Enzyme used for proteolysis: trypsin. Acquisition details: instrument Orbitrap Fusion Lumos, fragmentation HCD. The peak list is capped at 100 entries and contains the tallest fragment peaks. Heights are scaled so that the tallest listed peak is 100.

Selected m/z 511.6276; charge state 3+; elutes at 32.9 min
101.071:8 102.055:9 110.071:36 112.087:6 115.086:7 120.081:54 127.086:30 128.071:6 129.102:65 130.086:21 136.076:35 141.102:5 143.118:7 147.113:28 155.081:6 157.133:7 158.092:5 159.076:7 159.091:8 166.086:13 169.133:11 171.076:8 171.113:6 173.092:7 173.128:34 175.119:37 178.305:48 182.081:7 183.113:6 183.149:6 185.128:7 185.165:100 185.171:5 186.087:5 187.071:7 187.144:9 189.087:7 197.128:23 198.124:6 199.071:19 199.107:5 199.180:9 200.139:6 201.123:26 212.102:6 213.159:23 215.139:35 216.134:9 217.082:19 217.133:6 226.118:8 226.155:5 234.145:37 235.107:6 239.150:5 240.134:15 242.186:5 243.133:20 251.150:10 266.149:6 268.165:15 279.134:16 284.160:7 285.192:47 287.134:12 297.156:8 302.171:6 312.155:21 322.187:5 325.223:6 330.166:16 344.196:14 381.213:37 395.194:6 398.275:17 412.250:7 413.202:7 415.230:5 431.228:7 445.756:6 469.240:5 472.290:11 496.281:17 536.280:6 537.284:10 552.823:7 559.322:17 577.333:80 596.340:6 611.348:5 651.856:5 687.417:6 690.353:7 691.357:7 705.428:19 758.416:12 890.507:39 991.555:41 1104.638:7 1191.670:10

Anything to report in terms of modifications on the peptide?
No modifications to list.

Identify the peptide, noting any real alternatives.
VLESLTGQKPVFSK (confidence 0.99)

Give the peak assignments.
y_1 147.113
y_2 234.145
y_3 381.213
y_5 577.333
y_6 705.428
y_8 890.507
y_8^2 445.756
y_9 991.555
y_9^2 496.281
y_10 1104.638
y_10^2 552.823
y_11 1191.670
y_11^2 596.340
b_2 213.159
y_1-18 129.102
y_1-17 130.086
y_2-18 216.134
y_5-18 559.322
y_6-18 687.417
y_12-18^2 651.856
a_2 185.165
internal SLT-18 284.160
internal TGQ 287.134
internal SLT 302.171
internal LES-18 312.155
internal KPV 325.223
internal LES 330.166
internal PVF 344.196
internal TGQK 415.230
internal PVFS 431.228
internal KPVF 472.290
immonium Q 101.071
immonium E 102.055
immonium F 120.081

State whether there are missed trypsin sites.
Zero.